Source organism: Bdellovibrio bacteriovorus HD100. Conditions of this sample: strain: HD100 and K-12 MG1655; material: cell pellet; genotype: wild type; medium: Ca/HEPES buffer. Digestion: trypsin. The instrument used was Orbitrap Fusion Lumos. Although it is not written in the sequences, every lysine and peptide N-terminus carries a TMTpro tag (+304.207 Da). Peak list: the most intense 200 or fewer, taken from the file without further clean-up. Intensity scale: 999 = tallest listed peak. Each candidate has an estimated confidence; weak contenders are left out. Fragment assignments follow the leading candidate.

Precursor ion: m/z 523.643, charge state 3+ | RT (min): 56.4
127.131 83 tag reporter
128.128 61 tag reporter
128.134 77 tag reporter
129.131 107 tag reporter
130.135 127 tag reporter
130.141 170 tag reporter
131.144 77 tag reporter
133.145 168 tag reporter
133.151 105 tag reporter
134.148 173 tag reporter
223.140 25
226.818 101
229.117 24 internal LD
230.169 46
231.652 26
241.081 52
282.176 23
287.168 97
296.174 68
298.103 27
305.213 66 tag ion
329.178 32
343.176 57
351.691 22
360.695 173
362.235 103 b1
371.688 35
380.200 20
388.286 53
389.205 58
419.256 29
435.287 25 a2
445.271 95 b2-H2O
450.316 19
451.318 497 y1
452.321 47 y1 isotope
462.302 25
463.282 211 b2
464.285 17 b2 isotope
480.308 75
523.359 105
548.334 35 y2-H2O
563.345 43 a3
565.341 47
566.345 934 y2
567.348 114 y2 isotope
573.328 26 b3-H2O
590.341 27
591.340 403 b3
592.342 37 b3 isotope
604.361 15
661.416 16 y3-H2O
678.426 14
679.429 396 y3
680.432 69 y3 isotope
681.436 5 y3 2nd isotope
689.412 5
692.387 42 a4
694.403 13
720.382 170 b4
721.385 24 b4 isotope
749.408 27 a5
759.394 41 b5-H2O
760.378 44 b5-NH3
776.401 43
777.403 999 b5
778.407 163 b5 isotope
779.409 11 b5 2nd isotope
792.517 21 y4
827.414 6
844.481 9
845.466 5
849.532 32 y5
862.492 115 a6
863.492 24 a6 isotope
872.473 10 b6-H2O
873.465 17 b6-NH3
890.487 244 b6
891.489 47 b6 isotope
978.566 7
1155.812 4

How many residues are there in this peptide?
Number of residues: 9.

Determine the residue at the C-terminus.
Lysine, written K.

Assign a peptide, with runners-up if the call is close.
#1 GTQEGLLDK (confidence 0.99)

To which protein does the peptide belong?
Methylisocitrate lyase (Bd2502, Q6MKA5), residues 262 to 270.